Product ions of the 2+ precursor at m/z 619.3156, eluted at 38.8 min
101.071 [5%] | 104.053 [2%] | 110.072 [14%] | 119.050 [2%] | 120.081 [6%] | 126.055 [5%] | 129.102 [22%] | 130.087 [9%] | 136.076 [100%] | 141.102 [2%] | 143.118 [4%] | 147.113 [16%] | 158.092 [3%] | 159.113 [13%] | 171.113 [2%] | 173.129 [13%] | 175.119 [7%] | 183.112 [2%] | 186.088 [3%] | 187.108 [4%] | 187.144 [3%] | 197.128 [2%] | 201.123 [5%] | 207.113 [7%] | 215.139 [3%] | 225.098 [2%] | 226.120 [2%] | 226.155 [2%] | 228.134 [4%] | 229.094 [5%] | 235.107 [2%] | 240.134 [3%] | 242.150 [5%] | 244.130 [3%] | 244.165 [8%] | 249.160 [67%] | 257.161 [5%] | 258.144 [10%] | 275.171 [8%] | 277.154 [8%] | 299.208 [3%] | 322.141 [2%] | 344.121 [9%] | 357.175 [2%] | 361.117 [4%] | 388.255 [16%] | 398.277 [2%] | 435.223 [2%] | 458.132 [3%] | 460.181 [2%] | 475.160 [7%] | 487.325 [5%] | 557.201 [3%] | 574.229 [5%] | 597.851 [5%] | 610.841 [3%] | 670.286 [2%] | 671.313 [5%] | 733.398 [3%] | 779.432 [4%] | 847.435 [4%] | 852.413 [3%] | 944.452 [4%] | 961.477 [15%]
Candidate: YINNDMVLQK
Assignment confidence: 99%
Share of listed intensity explained: 66%
Bond coverage: 7 of 9
Protein: Sialate O-acetylesterase (SIAE, Q9HAT2)
Position in protein: 31-40
Neutral mass: 1236.617 Da
Annotation: y1 147.113 | y2 275.171 | y3 388.255 | y4 487.325 | y6 733.398 | y7 847.435 | y8 961.477 | b2 277.154 | y1-H2O 129.102 | y1-NH3 130.087 | y2-H2O 257.161 | y2-NH3 258.144 | y8-NH3 944.452 | a2 249.160 | IN internal 228.134 | NN internal 229.094 | LQ internal 242.150 | NND internal 344.121 | NDM internal 361.117 | NNDM internal 475.160 | immonium Q 101.071 | immonium M 104.053 | immonium Y 136.076

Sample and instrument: Species sampled: Homo sapiens. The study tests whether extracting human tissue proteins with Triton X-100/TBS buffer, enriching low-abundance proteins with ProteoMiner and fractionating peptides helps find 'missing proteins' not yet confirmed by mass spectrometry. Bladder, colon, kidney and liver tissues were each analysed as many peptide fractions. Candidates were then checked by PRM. Recorded for this sample: material: liver tissue; method: LC-MS/MS, Q Exactive HF. Fragmentation = HCD.